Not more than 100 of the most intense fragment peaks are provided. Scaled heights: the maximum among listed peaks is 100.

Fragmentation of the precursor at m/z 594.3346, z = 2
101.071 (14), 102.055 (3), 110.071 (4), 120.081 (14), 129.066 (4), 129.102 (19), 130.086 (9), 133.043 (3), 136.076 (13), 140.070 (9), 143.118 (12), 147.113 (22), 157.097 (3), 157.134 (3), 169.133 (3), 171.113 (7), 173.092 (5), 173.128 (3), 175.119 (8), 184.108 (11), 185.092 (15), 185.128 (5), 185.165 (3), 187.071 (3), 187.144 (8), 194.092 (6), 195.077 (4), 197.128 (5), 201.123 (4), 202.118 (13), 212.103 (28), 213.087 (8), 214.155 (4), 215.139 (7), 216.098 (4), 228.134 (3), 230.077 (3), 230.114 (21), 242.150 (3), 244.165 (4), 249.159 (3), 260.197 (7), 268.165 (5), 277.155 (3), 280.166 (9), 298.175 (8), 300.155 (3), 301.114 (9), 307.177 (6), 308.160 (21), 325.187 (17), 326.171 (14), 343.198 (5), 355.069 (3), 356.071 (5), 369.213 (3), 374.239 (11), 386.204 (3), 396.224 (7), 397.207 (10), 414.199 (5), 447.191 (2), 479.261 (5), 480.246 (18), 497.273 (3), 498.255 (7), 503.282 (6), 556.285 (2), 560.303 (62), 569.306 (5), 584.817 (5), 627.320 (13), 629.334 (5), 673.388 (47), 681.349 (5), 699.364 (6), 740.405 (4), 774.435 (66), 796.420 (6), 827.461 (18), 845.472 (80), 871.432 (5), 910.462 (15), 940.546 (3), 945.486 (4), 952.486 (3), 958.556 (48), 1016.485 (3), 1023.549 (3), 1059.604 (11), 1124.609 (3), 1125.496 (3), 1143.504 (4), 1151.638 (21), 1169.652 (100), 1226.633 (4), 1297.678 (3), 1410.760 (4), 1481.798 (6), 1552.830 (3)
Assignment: QTIATIGENIK, confident, 99%
Calculated mass: 1186.6558 Da; Precursor mass error: -0.9 ppm; Matched intensity: 61%; Bonds covered: 10 of 10; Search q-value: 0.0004; Precursor neutral mass: 1186.655 Da; Residues whose order the peaks leave open: none
Assignments: a1 at 101.07 | immonium E at 102.06 | y1-H2O at 129.10 | y1-NH3 at 130.09 | IG-CO internal at 143.12 | y1 at 147.11 | IA-CO internal at 157.13 | IG internal at 171.11 | AT internal at 173.09 | IA internal at 185.13 | GE internal at 187.07 | TI-CO internal at 187.14 | TI-H2O internal at 197.13 | a2 at 202.12 | b2-H2O at 212.10 | b2-NH3 at 213.09 | TI internal at 215.14 | NI internal at 228.13 | b2 at 230.11 | y2 at 260.20 | IGE internal at 300.16 | GEN internal at 301.11 | b3-H2O at 325.19 | b3-NH3 at 326.17 | b3 at 343.20 | y3 at 374.24 | b4-H2O at 396.22 | b4-NH3 at 397.21 | IGEN internal at 414.20 | b5-H2O at 497.27 | b5-NH3 at 498.26 | y4 at 503.28 | y5 at 560.30 | y6 at 673.39 | y7 at 774.44 | b8-H2O at 796.42 | y8-H2O at 827.46 | y8 at 845.47 | b9-H2O at 910.46 | y9-H2O at 940.55 | y9 at 958.56 | b10-H2O at 1023.55 | y10 at 1059.60

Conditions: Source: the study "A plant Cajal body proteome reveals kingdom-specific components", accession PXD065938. Organism(s): Nicotiana benthamiana. Recorded for this sample: material: leaf nuclear fractions and isolated Cajal bodies; extract: fluorescence-activated sorted nuclei and particles, crosslink reversed; method: label-free, Orbitrap Exploris 480, top20 HCD; pooled peak list. enzyme=trypsin. Fragment m/z values are singly charged equivalents where a charge could be assigned, and as recorded otherwise.